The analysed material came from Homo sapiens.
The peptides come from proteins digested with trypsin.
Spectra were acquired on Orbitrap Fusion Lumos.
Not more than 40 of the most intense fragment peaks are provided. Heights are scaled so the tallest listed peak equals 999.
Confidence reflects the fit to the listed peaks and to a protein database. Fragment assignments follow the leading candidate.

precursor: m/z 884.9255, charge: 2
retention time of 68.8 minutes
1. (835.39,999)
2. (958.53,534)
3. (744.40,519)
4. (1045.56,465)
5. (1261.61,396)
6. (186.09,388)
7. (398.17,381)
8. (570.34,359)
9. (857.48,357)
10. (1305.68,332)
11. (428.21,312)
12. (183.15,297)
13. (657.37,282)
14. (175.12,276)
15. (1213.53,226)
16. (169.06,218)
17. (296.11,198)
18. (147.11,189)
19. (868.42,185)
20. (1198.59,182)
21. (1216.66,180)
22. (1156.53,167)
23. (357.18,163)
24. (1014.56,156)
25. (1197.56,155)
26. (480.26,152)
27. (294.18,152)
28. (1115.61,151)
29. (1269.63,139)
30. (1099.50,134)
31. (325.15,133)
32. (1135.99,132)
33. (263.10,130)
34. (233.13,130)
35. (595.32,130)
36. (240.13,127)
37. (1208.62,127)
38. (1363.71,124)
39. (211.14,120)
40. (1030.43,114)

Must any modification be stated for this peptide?
Modifications to report: none.

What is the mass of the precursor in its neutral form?
1767.836 Da, calculated as (m/z − 1.00728) × 2.

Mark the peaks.
175.12: y1+; 263.10: b2+; 570.34: y5+; 657.37: y6+; 744.40: y7+; 857.48: y8+; 958.53: y9+; 1045.56: y10+; 1208.62: y11+; 1305.68: y12+

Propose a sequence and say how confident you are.
  FDGSGPYSTLSSPQLGR, probability 99%

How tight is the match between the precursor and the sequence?
Using the theoretical m/z of 884.9287, one obtains an error of -3.6 ppm.

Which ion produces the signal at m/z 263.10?
m/z 263.10 corresponds to b2+, i.e. the first 2 residues (FD), charge 1+.

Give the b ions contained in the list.
b2.